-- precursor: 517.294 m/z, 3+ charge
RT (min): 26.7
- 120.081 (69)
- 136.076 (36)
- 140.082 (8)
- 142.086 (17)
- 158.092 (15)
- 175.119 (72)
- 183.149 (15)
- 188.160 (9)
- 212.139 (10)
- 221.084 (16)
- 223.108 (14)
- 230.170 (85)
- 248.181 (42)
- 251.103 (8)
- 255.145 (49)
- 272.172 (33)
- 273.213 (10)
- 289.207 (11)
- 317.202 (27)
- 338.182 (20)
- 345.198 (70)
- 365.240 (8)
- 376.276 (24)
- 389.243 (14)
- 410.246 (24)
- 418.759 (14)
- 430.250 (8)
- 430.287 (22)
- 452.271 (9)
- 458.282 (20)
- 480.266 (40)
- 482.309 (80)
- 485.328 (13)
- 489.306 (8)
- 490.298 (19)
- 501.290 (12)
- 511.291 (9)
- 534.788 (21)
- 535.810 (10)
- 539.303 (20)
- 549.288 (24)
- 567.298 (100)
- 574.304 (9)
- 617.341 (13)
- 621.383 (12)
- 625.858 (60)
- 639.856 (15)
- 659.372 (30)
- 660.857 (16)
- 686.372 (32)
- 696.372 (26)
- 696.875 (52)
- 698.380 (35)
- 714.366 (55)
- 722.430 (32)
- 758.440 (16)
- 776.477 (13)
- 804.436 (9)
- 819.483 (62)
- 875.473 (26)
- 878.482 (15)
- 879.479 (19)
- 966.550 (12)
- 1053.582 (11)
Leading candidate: (tmt)-SYSFPTRPIPR
Confidence: 0.99
Molecular formula: C69[13C]4H113N18[15N]O18
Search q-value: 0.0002
Precursor neutral mass: 1548.860 Da
Stretches of unproven order: P5-R7, P8-I9
Fragment annotation:
mz,ion
567.298,b(3)
230.170,whole tag
482.309,y(4)
175.119,y(1)
120.081,F immonium
819.483,y(7)-NH3
714.366,b(4)
255.145,y(2)-NH3
480.266,b(2)
136.076,Y immonium
272.172,y(2)
722.430,y(6)-NH3
686.372,a(4)
317.202,b(1)
549.288,b(3)-H2O
410.246,y(7)-NH3++
534.788,b(7)++
539.303,a(3)
158.092,y(1)-NH3
639.856,b(9)++
418.759,y(7)++
223.108,YS-CO internal
617.341,y(10)++
966.550,y(8)-NH3
621.383,y(5)-NH3
1053.582,y(9)-NH3
289.207,a(1)
535.810,y(9)++
452.271,a(2)
511.291,precursor-H2O+++
574.304,b(8)-H2O++
251.103,YS internal

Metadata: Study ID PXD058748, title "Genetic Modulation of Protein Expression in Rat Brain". The sample under study is from Rattus norvegicus. Sample details: material: whole brain. Proteolysis: trypsin. Instrument used: Orbitrap Fusion. Fragmentation used: HCD.